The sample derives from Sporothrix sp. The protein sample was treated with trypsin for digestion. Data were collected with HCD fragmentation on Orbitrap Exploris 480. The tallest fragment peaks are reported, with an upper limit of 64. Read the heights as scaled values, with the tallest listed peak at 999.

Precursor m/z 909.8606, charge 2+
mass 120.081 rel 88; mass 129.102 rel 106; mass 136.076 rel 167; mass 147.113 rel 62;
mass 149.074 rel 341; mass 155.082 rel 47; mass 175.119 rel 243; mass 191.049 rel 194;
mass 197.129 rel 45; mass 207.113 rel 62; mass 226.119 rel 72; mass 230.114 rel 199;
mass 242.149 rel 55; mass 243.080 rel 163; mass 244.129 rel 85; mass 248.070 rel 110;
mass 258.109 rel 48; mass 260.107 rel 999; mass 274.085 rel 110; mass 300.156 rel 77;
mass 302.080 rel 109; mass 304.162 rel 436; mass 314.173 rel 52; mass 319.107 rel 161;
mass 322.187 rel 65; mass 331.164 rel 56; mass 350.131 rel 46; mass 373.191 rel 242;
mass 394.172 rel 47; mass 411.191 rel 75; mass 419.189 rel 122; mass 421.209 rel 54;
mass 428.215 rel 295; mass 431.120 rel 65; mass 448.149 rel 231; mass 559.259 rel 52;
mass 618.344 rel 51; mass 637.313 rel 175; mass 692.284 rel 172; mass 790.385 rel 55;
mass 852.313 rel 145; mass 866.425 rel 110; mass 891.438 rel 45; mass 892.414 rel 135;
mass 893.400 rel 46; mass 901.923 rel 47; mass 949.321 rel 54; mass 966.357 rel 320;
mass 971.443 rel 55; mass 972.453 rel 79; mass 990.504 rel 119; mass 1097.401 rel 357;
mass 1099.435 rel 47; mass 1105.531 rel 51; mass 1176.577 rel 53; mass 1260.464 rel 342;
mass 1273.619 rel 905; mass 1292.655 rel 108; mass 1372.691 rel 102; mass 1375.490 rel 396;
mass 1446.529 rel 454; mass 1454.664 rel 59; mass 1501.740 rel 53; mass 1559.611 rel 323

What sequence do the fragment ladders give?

The precursor sits at m/z 909.8606 with charge 2+, so the neutral mass is 1817.707 Da.

The y ladder begins at 19.018 (water plus a proton) and is read from the C-terminus:
y1 175.119: +156.101 = R
y2 304.162: +129.043 = E
y3 419.189: +115.027 = D
y? 692.284: +273.095 = possibly C(+57.02) + L/I, or S + W (order not shown)
y? 852.313: +160.029 = C(+57.02)
y? 966.357: +114.044 = N
y? 1097.401: +131.044 = M
y? 1260.464: +163.063 = Y
y? 1375.490: +115.026 = D
y? 1446.529: +71.039 = A
y? 1559.611: +113.082 = L/I
Whole peptide (MH+) minus the last y ion: 259.10 = possibly C(+57.02) + V, or M + Q (order not shown)

Reading the b ions from the N-terminus, with a proton (1.007) as the start:
b2 260.107: +259.100 = possibly C(+57.02) + V, or M + Q (order not shown)
b3 373.191: +113.084 = L/I
b? 559.259: +186.068 = possibly W, or A + D, or E + G (order not shown)

These steps get as far as [gap 259.100]LADYMNC(cam)[gap 273.095]DER, leaving the gaps open. Leu and Ile weigh the same, so both are written L.

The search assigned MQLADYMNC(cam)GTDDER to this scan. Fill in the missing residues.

Gap 259.100 -> MQ (259.099)
Gap 273.095 -> GTD (273.096)
Whole peptide: calculated 1817.702 Da, measured 1817.707.

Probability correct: 99%
Peak assignments: 136.076 imm. Y, 175.119 y1, 242.149 internal-QL, 243.080 b2-NH3, 260.107 b2, 300.156 internal-LAD, 304.162 y2, 319.107 internal-C(cam)GT, 373.191 b3, 419.189 y3, 428.215 internal-QLAD, 559.259 b5, 692.284 y6, 852.313 y7, 966.357 y8, 1097.401 y9, 1260.464 y10, 1375.490 y11, 1446.529 y12, 1559.611 y13